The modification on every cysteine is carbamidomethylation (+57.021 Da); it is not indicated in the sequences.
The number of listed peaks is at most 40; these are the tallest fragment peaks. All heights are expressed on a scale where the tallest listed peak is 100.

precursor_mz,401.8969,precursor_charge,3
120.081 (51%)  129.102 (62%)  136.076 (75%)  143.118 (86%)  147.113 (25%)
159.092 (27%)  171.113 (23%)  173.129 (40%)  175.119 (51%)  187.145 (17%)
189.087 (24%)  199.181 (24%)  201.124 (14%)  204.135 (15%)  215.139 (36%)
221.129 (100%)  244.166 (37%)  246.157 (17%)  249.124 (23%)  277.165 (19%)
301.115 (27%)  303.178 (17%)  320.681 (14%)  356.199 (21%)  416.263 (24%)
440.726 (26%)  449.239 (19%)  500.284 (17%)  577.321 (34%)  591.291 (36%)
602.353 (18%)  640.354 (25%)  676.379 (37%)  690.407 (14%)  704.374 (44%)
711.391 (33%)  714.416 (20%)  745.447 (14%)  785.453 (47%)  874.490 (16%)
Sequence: AVTFANDLKPK
Reliability: 99%
Calculated mass: 1202.6659 Da; Error: +2.4 ppm; Share of listed intensity explained: 30%; Protein: IKBKB interacting protein (Ikbip, A0A8C2QIP6); Taxon: Cricetulus griseus; Observed mass: 1202.669 Da; Order taken from the database: A1-V2, T3-F4, N6-K9
Explained peaks: [(120.081, "immonium F"), (129.102, "y1-H2O"), (143.118, "a2"), (147.113, "y1"), (171.113, "b2"), (244.166, "y2"), (301.115, "int(AND)"), (714.416, "y6"), (785.453, "y7")]
Further peaks fit a co-eluting peptide: SGYWASHLAGR, charge 3, m/z 402.20; its peaks: y1 175.119, y3 303.178, y4 416.263, y6 640.354, y7 711.391

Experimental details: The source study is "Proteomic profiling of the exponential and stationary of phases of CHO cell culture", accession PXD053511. The specimen is from Cricetulus griseus. Recorded for this sample: strain: CHO-K1GS (non-antibody producing); material: cell pellet; medium: CD FortiCHO with 4 mM L-glutamine; treatment: cycloheximide before harvest; dose: 100 µg/ml for 5 min; time: 96 h (exponential phase). Proteins were digested with trypsin. The measurements used Orbitrap Eclipse as the mass spectrometer and HCD for fragmentation.